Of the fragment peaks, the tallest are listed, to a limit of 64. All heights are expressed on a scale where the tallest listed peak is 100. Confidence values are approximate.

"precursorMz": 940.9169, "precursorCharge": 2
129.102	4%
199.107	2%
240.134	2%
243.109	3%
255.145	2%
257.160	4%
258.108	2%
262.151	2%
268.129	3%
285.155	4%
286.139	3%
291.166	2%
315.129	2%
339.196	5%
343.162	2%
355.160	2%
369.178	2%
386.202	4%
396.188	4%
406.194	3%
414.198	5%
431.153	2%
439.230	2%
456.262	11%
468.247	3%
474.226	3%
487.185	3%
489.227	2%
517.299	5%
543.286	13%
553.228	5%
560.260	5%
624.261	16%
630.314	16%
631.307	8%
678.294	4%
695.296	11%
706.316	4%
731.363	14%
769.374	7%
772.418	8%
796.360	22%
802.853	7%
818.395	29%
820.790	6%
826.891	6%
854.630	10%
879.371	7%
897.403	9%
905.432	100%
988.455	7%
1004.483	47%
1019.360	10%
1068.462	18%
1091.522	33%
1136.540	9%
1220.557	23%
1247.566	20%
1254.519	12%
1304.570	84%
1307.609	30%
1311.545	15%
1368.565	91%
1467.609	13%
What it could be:
1. GAGVEVGGGEGNTTAAM(+15.99)DGSK	0.99
Molecular formula: C73H121N23O33S | Monoisotopic mass: 1879.8218 Da | Observed mass: 1879.819 Da | Stretches of unproven order: G1-V4, G9-E10, G11-N12, G19-K21
Peak assignments:
129.102	4% [y1-H2O]
199.107	2% [unknown]
240.134	2% [unknown]
243.109	3% [unknown]
255.145	2% [unknown]
257.160	4% [a4]
258.108	2% [unknown]
262.151	2% [unknown]
268.129	3% [internal GVE-H2O]
285.155	4% [b4]
286.139	3% [internal GVE]
291.166	2% [y3]
315.129	2% [unknown]
339.196	5% [unknown]
343.162	2% [internal EVGG]
355.160	2% [unknown]
369.178	2% [unknown]
386.202	4% [a5]
396.188	4% [b5-H2O]
406.194	3% [y4]
414.198	5% [b5]
431.153	2% [unknown]
439.230	2% [unknown]
456.262	11% [unknown]
468.247	3% [unknown]
474.226	3% [unknown]
487.185	3% [unknown]
489.227	2% [y5-CH4SO]
517.299	5% [unknown]
543.286	13% [unknown]
553.228	5% [y5]
560.260	5% [unknown]
624.261	16% [y6]
630.314	16% [unknown]
631.307	8% [y7-CH4SO]
678.294	4% [unknown]
695.296	11% [y7]
706.316	4% [unknown]
731.363	14% [unknown]
769.374	7% [unknown]
772.418	8% [unknown]
796.360	22% [y8]
802.853	7% [unknown]
818.395	29% [unknown]
820.790	6% [unknown]
826.891	6% [unknown]
854.630	10% [unknown]
879.371	7% [unknown]
897.403	9% [y9]
905.432	100% [unknown]
988.455	7% [unknown]
1004.483	47% [unknown]
1019.360	10% [unknown]
1068.462	18% [y11]
1091.522	33% [unknown]
1136.540	9% [unknown]
1220.557	23% [unknown]
1247.566	20% [unknown]
1254.519	12% [y13]
1304.570	84% [y15-CH4SO]
1307.609	30% [unknown]
1311.545	15% [y14]
1368.565	91% [y15]
1467.609	13% [unknown]

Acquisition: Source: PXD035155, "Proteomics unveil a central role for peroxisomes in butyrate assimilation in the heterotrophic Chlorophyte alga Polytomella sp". Species of origin: Polytomella sp. SAG 198.80. Recorded for this sample: strain: SAG 198.80; material: cells; medium: HBP medium with butyrate (1 gC/L); time: exponential growth phase. The proteins underwent trypsin digestion. Run on Q Exactive HF.